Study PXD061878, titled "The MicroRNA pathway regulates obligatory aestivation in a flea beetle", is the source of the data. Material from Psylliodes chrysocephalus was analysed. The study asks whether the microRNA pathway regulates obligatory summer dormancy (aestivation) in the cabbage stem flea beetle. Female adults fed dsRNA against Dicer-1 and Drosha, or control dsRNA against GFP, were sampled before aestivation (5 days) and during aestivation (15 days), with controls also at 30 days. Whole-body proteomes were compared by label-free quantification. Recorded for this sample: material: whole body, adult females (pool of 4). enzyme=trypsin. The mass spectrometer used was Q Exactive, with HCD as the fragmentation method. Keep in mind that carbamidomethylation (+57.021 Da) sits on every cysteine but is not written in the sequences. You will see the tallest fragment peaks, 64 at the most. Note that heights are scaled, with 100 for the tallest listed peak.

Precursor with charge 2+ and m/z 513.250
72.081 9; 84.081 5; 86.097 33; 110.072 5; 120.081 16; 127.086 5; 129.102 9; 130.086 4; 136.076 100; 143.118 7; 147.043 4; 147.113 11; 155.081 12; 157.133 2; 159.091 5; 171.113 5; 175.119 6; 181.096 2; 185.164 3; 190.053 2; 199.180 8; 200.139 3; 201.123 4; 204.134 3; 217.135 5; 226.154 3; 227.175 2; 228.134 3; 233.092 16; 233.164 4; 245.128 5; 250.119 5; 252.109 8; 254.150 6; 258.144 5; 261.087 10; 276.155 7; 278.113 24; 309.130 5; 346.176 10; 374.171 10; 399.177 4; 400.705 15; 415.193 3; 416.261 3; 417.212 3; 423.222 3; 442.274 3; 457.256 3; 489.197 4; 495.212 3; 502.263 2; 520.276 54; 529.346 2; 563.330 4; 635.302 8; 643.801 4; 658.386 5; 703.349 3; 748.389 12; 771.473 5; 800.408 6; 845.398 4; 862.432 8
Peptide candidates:
1. YNLDPFEK, very high, 99%
Chemical formula: C48H68N10O15
Calculated monoisotopic mass: 1024.4866 Da
Explained intensity: 63%
Bonds covered: 7 of 7
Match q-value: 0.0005
Precursor neutral mass: 1024.485 Da
Order not shown by the fragments: none
Annotated peaks:
- immonium K-NH3, 84.081
- immonium L/I, 86.097
- immonium F, 120.081
- y1-H2O, 129.102
- y1-NH3, 130.086
- immonium Y, 136.076
- y1, 147.113
- int. NL-CO, 200.139
- int. PF-CO, 217.135
- int. NL, 228.134
- int. PF, 245.128
- a2, 250.119
- y2-H2O, 258.144
- b2-NH3, 261.087
- y2, 276.155
- b2, 278.113
- b3-NH3, 374.171
- y3, 423.222
- b4-NH3, 489.197
- y4-H2O, 502.263
- y4, 520.276
- y5, 635.302
- y6, 748.389
- y7-NH3, 845.398
- y7, 862.432